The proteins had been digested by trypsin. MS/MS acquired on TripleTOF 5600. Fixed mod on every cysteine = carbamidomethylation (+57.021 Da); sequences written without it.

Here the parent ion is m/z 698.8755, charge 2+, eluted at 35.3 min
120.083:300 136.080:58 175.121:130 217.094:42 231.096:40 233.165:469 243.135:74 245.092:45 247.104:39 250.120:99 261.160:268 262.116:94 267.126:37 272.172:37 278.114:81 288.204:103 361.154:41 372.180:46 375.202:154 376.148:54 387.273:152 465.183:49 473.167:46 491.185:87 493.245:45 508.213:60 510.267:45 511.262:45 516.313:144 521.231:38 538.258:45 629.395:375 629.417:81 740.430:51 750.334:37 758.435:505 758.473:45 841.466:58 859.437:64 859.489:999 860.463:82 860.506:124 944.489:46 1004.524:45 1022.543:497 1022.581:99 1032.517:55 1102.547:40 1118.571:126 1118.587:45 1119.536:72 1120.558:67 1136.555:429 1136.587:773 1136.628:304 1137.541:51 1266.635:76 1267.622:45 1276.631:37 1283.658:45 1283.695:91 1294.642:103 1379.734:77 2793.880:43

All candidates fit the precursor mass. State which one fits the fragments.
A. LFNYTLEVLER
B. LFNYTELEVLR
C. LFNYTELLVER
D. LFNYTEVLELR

LFNYTELEVLR, listed as B. Matched fragment ions of the b and y series: 10 for A, 13 for B, 11 for C and 11 for D.

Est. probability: 0.99
Peak labels: [(120.083, "imm F"), (175.121, "y1"), (231.096, "int. TE"), (233.165, "a2"), (243.135, "int. EL"), (250.120, "int. NY-CO"), (261.160, "b2"), (262.116, "int. FN"), (278.114, "int. NY"), (288.204, "y2"), (375.202, "b3"), (387.273, "y3"), (510.267, "a4"), (516.313, "y4"), (521.231, "b4-NH3"), (538.258, "b4"), (629.395, "y5"), (740.430, "y6-H2O"), (750.334, "b6-H2O"), (758.435, "y6"), (841.466, "y7-H2O"), (859.489, "y7"), (1004.524, "y8-H2O"), (1022.543, "y8"), (1118.587, "y9-H2O"), (1136.587, "y9"), (1266.635, "y10-NH3"), (1283.658, "y10")]